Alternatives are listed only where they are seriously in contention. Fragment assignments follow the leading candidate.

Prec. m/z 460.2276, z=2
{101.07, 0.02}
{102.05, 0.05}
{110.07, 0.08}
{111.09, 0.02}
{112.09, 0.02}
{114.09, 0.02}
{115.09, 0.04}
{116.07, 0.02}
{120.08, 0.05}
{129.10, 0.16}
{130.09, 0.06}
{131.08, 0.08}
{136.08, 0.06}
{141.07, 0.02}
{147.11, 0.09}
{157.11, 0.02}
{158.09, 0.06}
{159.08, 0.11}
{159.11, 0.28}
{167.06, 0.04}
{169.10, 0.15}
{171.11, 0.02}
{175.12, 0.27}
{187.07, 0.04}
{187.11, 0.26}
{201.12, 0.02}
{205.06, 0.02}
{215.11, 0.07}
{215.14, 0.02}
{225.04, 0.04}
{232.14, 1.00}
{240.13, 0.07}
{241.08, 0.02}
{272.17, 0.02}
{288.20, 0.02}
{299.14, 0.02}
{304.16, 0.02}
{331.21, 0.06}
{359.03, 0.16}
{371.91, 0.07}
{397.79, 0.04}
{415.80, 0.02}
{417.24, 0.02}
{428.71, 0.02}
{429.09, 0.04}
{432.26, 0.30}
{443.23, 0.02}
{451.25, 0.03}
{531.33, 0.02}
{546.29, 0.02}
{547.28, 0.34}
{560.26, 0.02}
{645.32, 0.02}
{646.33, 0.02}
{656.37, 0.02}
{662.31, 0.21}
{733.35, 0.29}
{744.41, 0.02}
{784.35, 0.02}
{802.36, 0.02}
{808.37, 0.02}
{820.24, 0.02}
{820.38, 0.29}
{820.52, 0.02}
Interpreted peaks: 175.12 y(1), 232.14 y(2), 331.21 y(3), 432.26 y(4), 547.28 y(5), 662.31 y(6), 733.35 y(7), 820.38 y(8), 187.11 b(2), 157.11 y(1)-H2O, 158.09 y(1)-NH3, 215.11 y(2)-NH3, 802.36 y(8)-H2O, 169.10 b(2)-H2O, 240.13 b(3)-H2O, 159.11 a(2), 131.08 int SA-CO, 141.07 int SA-H2O, 159.08 int SA, 187.07 int AD, 201.12 int TV, 112.09 immonium R-NH3
Assignment: VSADN(deam)TVGR
How sure: 99%
Close rivals: nothing close
Modifications: deamidation on N5
Chemical formula: C36H62N12O16
Precursor mass error: -0.0 ppm
Cleavages seen: 8 of 8
Protein's organism: Homo sapiens
Precursor neutral mass: 918.441 Da
Residues the ladder does not order: none

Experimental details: The sample was prepared from Homo sapiens. Experimental condition: strain: primary erythroid progenitor (CFU-E) cells; material: whole cell lysate; clinical group: healthy donor; treatment: unstimulated, growth factor deprived; method: label-free LC-MS/MS, Q Exactive. Protein cleavage by trypsin. Fragment ions were generated by HCD.